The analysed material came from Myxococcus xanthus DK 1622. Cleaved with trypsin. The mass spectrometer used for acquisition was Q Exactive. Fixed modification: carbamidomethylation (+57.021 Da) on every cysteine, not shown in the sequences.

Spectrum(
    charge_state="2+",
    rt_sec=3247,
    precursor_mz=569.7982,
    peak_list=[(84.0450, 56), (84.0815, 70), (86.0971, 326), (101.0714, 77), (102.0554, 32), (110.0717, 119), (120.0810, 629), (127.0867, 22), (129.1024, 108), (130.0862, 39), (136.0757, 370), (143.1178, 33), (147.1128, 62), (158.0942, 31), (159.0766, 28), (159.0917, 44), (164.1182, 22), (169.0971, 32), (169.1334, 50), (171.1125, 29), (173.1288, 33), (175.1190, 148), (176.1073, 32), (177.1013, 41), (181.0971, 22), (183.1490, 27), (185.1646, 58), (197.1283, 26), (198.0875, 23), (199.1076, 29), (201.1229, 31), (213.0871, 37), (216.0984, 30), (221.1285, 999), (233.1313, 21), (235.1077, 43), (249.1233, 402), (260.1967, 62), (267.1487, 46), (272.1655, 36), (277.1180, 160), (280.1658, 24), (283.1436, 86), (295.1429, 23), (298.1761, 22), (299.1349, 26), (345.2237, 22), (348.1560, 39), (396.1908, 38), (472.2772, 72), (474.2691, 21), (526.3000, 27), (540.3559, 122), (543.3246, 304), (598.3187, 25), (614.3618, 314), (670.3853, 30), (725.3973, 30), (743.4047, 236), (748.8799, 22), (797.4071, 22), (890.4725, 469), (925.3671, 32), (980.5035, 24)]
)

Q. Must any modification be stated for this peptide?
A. No, there is none to report.

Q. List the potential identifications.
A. TFFEAPTVAR
Confidence: very strong
Other candidates: -

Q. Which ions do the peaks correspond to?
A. 175.12 is y1, 345.22 is y3, 543.32 is y5, 272.17 is y5^2, 614.36 is y6, 743.40 is y7, 890.47 is y8, 249.12 is b2, 396.19 is b3, 158.09 is y1-17, 526.30 is y5-17, 725.40 is y7-18, 221.13 is a2, 143.12 is internal VA-28, 169.10 is internal AP, 171.11 is internal VA, 173.13 is internal TV-28, 181.10 is internal PT-18, 199.11 is internal PT, 201.12 is internal TV, 267.15 is internal FF-28, 277.12 is internal FE, 280.17 is internal PTV-18, 295.14 is internal FF, 298.18 is internal PTV, 348.16 is internal FEA, 84.05 is imm E-18, 102.06 is imm E, 120.08 is imm F

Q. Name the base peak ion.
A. The signal at m/z 221.1285 is annotated a2: the first 2 residues (TF), charge 1+, minus CO.